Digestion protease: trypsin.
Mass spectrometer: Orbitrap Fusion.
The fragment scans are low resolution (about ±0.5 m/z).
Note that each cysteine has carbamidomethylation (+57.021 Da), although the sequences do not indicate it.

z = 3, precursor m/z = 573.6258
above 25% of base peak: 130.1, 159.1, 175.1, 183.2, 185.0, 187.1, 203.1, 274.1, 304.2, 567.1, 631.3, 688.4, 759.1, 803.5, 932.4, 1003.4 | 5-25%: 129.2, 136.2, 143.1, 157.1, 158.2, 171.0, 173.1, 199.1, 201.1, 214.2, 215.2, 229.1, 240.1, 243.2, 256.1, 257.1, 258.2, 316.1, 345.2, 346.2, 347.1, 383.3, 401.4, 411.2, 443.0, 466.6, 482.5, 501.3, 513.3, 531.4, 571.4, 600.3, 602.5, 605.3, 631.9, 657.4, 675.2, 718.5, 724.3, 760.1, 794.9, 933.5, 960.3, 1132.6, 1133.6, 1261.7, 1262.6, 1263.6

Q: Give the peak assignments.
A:
m/z 175.1: y1 +R
m/z 304.2: y2 +E
m/z 675.2: y5 +ELE
m/z 803.5: y6 +K
m/z 932.4: y7 +E
m/z 466.6: y7 2+
m/z 1132.6: y9 +SI
m/z 567.1: y9 2+
m/z 1261.7: y10 +E
m/z 631.3: y10 2+
m/z 688.4: y11 2+ +I
m/z 759.1: y13 2+ +AA
m/z 203.1: b2 +MA
m/z 274.1: b3 +A
m/z 345.2: b4 +A
m/z 157.1: y1-H2O
m/z 657.4: y5-H2O
m/z 185.0: b2-H2O
m/z 256.1: b3-H2O
m/z 933.5: y7 M+1
m/z 1133.6: y9 M+1

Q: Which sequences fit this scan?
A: MAAAIESIEKELEER
Conf.: 99%

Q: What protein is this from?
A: UvrABC system protein B (uvrB, A0QYX0), residues 295 to 309.